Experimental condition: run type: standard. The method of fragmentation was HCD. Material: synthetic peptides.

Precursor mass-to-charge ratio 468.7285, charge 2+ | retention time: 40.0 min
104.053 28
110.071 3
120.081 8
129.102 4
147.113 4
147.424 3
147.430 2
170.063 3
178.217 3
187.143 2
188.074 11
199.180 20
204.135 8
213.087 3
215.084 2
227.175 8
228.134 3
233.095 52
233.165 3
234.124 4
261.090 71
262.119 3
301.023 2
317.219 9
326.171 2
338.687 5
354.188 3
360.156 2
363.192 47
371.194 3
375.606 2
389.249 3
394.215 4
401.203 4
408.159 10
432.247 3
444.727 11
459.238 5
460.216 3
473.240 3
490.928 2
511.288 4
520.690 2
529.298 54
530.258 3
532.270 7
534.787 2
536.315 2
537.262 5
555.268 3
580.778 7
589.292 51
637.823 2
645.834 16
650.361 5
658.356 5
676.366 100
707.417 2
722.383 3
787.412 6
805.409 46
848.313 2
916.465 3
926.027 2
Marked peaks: 147.11 (y1 +K); 204.14 (y2 +G); 317.22 (y3 +L); 432.25 (y4 +D); 529.30 (y5 +P); 676.37 (y6 +F); 338.69 (y6^2+); 805.41 (y7 +E); 261.09 (b2 +ME); 408.16 (b3 +F); 129.10 (y1-H2O); 511.29 (y5-H2O); 658.36 (y6-H2O); 233.10 (a2); 460.22 (parent-NH3^2+); 213.09 (int(PD)); 326.17 (int(PDL)); 360.16 (int(FPD)); 473.24 (int(FPDL)); 104.05 (immonium M); 120.08 (immonium F)
Leading candidate: MEFPDLGK, 0.99
Modifications: none
Chemical formula: C42H65N9O13S
Precursor error: +0.2 ppm
Residues the ladder does not order: none